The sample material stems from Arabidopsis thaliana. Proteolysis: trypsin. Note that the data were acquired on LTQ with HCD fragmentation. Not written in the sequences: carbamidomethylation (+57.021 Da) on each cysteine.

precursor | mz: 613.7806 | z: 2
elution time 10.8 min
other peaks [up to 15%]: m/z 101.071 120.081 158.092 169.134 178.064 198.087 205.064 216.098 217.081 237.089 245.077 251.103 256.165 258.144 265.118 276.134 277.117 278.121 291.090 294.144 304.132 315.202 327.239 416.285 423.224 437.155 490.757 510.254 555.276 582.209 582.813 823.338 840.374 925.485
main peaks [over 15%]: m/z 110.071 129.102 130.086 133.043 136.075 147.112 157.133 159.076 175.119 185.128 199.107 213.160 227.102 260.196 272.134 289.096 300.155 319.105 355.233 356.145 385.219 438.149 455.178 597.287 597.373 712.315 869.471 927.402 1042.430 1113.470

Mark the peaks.
- y1, 147.11
- y3, 423.22
- y4, 510.25
- y5, 597.29
- y6, 712.32
- y7, 840.37
- y8, 927.40
- y9, 1042.43
- y10, 1113.47
- b2, 185.13
- b3, 300.16
- y1-H2O, 129.10
- y1-NH3, 130.09
- y2-H2O, 258.14
- y7-NH3, 823.34
- a2, 157.13
- imm(Q), 101.07
- imm(F), 120.08

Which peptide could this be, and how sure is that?
IADSQDSSFEK
Reliability: 99%

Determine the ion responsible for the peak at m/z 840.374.
Ion y7 is the peak at m/z 840.374: the last 7 residues (QDSSFEK), charge 1+.